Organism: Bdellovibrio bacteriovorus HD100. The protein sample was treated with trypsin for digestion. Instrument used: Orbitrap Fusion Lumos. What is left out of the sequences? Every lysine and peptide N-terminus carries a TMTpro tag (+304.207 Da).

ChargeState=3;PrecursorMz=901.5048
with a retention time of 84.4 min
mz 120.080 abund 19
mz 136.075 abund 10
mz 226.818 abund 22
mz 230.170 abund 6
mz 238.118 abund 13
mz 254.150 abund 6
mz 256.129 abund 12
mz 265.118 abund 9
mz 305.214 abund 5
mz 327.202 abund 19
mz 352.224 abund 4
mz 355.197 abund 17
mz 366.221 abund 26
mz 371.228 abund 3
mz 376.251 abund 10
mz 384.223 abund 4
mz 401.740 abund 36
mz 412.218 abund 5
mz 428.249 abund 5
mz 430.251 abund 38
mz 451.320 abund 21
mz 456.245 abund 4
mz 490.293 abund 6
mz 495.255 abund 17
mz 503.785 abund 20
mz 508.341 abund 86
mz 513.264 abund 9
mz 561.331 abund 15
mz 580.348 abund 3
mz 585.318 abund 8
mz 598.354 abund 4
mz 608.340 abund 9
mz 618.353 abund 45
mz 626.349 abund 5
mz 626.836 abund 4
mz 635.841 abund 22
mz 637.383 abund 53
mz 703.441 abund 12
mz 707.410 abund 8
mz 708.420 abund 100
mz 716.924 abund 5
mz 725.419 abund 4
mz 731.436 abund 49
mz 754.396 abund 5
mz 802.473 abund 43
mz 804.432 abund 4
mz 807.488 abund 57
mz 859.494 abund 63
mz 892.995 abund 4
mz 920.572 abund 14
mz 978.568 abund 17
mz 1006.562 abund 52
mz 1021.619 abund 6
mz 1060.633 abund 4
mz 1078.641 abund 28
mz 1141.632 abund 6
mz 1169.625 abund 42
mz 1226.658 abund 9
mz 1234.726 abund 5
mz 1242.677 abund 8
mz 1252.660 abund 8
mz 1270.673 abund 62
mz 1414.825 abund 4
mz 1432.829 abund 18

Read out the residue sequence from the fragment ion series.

Charge 3+ and m/z 901.5048 put the neutral mass of the precursor at 2701.493 Da.

With water plus a proton (19.018) as the starting point, the y ladder from the C-terminus reads:
y1 451.320: +432.302 = K(+304.21)
y2 508.341: +57.021 = G
y3 637.383: +129.042 = E
y4 708.420: +71.037 = A
y5 807.488: +99.068 = V
y6 920.572: +113.084 = L/I
y7 1021.619: +101.047 = T
y8 1078.641: +57.022 = G
y? 1234.726: +156.085 = a gap (could be R, or G + V, in either order)
y? 1432.829: +198.103 = a gap (could be P + T, in either order)
MH+ minus the last y ion: 1269.67 = unidentified residues

From the N-terminus, the b series, with one proton (1.007) as its origin:
b1 376.251: +375.244 = A with the terminal +304.21
b? 490.293: +114.042 = a gap consistent with N, or G + G
b? 561.331: +71.038 = A
b? 618.353: +57.022 = G
b? 731.436: +113.083 = L/I
b? 802.473: +71.037 = A
b? 859.494: +57.021 = G
b? 1006.562: +147.068 = F
b? 1169.625: +163.063 = Y
b? 1270.673: +101.048 = T

These steps get as far as A{114.042}AGLAGFYT{198.103}{156.085}GTLVAEGK, leaving the gaps open. Any L could be I.

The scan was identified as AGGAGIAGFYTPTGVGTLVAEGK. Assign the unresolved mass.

114.042 Da is GG, whose residues add up to 114.043.
198.103 Da is PT, whose residues add up to 198.100.
156.085 Da is GV, whose residues add up to 156.090.
Total: 2701.494 Da calculated, 2701.493 Da from the precursor.

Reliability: 99%
Assigned peaks: 120.080 -> imm. F, 136.075 -> imm. Y, 238.118 -> internal-PTG-H2O, 256.129 -> internal-PTG, 265.118 -> internal-YT, 305.214 -> whole tag, 355.197 -> internal-PTGV, 371.228 -> internal-VGTL, 376.251 -> b1, 412.218 -> internal-PTGVG, 451.320 -> y1, 490.293 -> b3, 508.341 -> y2, 513.264 -> internal-PTGVGT, 561.331 -> b4, 580.348 -> y9-H2O 2+, 618.353 -> b5, 637.383 -> y3, 703.441 -> a6, 708.420 -> y4, 716.924 -> y12 2+, 731.436 -> b6, 802.473 -> b7, 807.488 -> y5, 859.494 -> b8, 920.572 -> y6, 978.568 -> a9, 1006.562 -> b9, 1021.619 -> y7, 1060.633 -> y8-H2O, 1078.641 -> y8, 1141.632 -> a10, 1169.625 -> b10, 1234.726 -> y10, 1242.677 -> a11, 1252.660 -> b11-H2O, 1270.673 -> b11, 1414.825 -> y12-H2O, 1432.829 -> y12